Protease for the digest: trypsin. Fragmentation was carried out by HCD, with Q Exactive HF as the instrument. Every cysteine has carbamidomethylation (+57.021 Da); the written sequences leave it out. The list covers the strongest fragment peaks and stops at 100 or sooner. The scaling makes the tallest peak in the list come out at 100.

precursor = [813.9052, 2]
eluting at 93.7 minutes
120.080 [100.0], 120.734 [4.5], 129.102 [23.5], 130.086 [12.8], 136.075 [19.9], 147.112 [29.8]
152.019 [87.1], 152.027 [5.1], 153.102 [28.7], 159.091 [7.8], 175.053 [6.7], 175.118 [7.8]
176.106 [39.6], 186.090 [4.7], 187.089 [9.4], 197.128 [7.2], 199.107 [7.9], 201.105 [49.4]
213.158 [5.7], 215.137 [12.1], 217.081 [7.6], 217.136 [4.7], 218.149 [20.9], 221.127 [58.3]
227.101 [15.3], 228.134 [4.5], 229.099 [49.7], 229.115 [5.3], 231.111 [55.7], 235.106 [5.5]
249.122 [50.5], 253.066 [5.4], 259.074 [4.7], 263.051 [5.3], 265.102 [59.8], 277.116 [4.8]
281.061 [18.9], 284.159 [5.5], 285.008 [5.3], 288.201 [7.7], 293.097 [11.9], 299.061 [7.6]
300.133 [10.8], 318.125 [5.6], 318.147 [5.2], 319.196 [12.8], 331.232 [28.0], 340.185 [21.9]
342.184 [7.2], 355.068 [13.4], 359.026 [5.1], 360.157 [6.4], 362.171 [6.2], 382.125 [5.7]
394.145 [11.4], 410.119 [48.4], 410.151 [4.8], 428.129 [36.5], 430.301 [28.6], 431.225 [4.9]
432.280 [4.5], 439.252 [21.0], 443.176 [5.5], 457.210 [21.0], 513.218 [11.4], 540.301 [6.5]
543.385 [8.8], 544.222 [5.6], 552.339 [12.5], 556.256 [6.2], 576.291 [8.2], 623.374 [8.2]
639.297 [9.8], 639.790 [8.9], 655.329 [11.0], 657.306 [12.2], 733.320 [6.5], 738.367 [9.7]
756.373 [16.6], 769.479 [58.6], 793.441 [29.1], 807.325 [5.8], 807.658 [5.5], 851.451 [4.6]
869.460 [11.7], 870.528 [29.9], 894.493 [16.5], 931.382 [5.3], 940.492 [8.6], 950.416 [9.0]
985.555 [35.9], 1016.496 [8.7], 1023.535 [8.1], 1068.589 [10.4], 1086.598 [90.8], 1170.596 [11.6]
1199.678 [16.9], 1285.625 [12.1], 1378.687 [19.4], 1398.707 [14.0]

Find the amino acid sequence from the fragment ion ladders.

At charge 2+, a precursor m/z of 813.9052 gives a neutral mass of 1625.796 Da.

The y ladder begins at 19.018 (water plus a proton) and is read from the C-terminus:
y1 147.112: +128.094 = K
y2 218.149: +71.037 = A
y3 319.196: +101.047 = T
y4 432.280: +113.084 = L/I
y 793.441: +361.161 = residues not identified by this step
y 894.493: +101.052 = T
y 1023.535: +129.042 = E
y 1170.596: +147.061 = F
y 1285.625: +115.029 = D
y 1398.707: +113.082 = L/I
Subtract the last y ion from the whole peptide (MH+): 228.10 = maybe D + L/I, or E + V, or M + P, or N + N; order not shown

Here is the b series, read from the N-terminus and starting from a proton (1.007):
b2 229.099: +228.092 = maybe D + L/I, or E + V, or M + P, or N + N; order not shown
b3 342.184: +113.085 = L/I
b4 457.210: +115.026 = D
b6 733.320: +276.110 = maybe E + F; order not shown

From these steps alone: [228.092]LDFET[361.161]LTAK. Any L could be I.

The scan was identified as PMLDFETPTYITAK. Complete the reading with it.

The gap of 228.092 is PM, calculated 228.093.
The gap of 361.161 is PTY, calculated 361.164.
Whole peptide: calculated 1625.801 Da, measured 1625.796.

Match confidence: 0.99
Peaks accounted for:
120.08	imm(F)
229.10	b2
201.11	a2
147.11	y1
793.44	y7
129.10	y1-H2O
457.21	b4
218.15	y2
136.08	imm(Y)
756.37	y13-H2O^2
894.49	y8
1398.71	y12
130.09	y1-NH3
319.20	y3
1285.63	y11
1170.60	y10
1023.54	y9
342.18	b3
733.32	b6
360.16	internal-MLD
362.17	internal-PTY
432.28	y4